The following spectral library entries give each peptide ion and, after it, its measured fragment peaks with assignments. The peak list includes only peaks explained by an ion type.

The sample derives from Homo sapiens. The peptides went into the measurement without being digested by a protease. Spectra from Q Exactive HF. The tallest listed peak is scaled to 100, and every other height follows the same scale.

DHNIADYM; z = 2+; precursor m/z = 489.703
	86.10 , 21 (imm L/I)
	104.05 , 25 (imm M)
	136.08 , 100 (imm Y)
	150.06 , 57 (y1)
	253.09 , 46 (b2)
	313.12 , 9 (y2)
	367.14 , 33 (b3)
	480.22 , 25 (b4)
	666.29 , 21 (b6)
Conf.: very high

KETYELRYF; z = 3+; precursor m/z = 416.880
	102.06 , 31 (imm E)
	120.08 , 100 (imm F)
	136.08 , 65 (imm Y)
	166.09 , 37 (y1)
	240.13 , 8 (b2-H2O)
	258.15 , 19 (b2)
	359.19 , 20 (b3)
	460.75 , 7 (b7++)
	485.25 , 30 (y3)
	522.26 , 21 (b4)
	598.34 , 82 (y4)
	651.30 , 9 (b5)
	709.37 , 37 (y5-H2O)
	727.38 , 25 (y5)
Conf.: very high

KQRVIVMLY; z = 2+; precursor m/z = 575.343
	84.08 , 26 (imm K-NH3)
	86.10 , 100 (imm L/I)
	104.05 , 18 (imm M)
	136.08 , 27 (imm Y)
	182.08 , 34 (y1)
	217.14 , 19 (internal ML-CO)
	245.13 , 7 (internal ML)
	295.17 , 22 (y2)
	625.41 , 17 (b5)
	696.49 , 16 (a6)
	724.48 , 41 (b6)
	827.53 , 21 (a7)
	855.52 , 66 (b7)
	940.61 , 15 (a8)
	968.60 , 24 (b8)
Conf.: very high

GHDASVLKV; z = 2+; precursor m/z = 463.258
	72.08 , 40 (imm V)
	84.08 , 100 (imm K-NH3)
	86.10 , 79 (imm L/I)
	110.07 , 26 (imm H)
	167.09 , 27 (a2)
	195.09 , 74 (b2)
	229.16 , 12 (y2-NH3)
	246.18 , 48 (y2)
	310.12 , 20 (b3)
	359.27 , 10 (y3)
	381.15 , 12 (b4)
	450.17 , 11 (b5-H2O)
	468.18 , 12 (b5)
	539.26 , 15 (a6)
	549.24 , 50 (b6-H2O)
	567.25 , 45 (b6)
	680.34 , 11 (b7)
	731.43 , 9 (y7)
Conf.: very high